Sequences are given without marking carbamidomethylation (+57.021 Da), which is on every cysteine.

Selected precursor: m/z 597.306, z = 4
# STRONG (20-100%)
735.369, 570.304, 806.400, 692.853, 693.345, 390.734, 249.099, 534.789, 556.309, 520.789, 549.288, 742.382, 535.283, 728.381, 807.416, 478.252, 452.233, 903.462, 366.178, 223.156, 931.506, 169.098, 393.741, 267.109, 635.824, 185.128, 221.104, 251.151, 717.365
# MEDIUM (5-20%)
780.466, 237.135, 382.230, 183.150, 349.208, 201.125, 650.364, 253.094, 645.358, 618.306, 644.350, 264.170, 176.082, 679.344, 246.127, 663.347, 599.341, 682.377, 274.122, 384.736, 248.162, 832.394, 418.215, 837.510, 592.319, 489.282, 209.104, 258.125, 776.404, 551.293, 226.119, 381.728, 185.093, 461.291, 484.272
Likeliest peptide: RLKEEFQHAMGGVPAWAETTK
ID confidence: 99%
Theoretical neutral mass: 2385.1899 Da | Bonds covered: 13 of 20 | Source protein: U3 small nucleolar RNA-associated protein 18 homolog (UTP18, Q9Y5J1) | Residues: 181-201 | Taxon: Homo sapiens | Measured neutral mass: 2385.195 Da | Order taken from the database: R1-E4, E5-Q7, T20-K21
Fragment matches:
735.37 → y6
570.30 → b9^2+
806.40 → y7
692.85 → b12^2+
534.79 → b8^2+
549.29 → y5
742.38 → b13^2+
478.25 → y4
452.23 → y8^2+
903.46 → y8
931.51 → b7
169.10 → internal-PA
635.82 → b10^2+
717.37 → y6-H2O
349.21 → y3
264.17 → b4^2+
248.16 → y2
209.10 → internal-HA
258.13 → internal-AW
551.29 → b15^3+

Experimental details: Taxon: Homo sapiens. Sample conditions: material: cultured colon cancer cells; method: Q Exactive LC-MS/MS. For digestion, trypsin was used. Fragmentation was carried out by HCD.